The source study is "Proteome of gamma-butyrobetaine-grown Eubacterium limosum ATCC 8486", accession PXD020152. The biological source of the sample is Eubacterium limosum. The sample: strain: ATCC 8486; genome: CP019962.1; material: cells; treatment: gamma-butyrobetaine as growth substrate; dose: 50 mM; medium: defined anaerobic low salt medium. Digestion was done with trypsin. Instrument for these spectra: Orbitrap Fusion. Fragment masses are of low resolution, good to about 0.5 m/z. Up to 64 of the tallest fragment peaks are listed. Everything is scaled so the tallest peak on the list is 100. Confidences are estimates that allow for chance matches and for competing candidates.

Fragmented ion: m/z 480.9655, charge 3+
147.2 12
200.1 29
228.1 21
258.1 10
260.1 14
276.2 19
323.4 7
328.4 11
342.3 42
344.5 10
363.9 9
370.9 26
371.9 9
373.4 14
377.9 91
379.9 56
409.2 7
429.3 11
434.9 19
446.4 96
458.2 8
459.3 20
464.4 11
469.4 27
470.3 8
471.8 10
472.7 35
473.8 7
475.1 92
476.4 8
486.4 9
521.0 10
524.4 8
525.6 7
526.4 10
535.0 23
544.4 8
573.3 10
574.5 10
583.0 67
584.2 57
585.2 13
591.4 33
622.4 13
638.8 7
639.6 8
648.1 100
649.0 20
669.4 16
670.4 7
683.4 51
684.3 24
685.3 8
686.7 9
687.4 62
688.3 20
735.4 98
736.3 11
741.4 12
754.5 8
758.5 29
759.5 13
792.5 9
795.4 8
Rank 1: KGIDLGVANSILIK 0.99
Modified residues: none; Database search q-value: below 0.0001; Source protein: Enolase (eno, A0ABT5UN85); Position in protein: 326-339; Measured neutral mass: 1439.875 Da; Order not shown by the fragments: K1-L5
Assignments:
648.1 b13++
475.1 p-H2O+++
377.9 b8++
687.4 y6
379.9 y7++
683.4 b7
342.3 b7++
591.4 b12++
758.5 y7
469.4 b10-H2O++ or y4-NH3
684.3 b7 13C
535.0 b11++
688.3 y6 13C
434.9 b9++
669.4 y6-H2O
373.4 y3
260.1 y2
759.5 y7 13C
147.2 y1
429.3 y8++
573.3 y5
486.4 y4
754.5 b8
458.2 y9++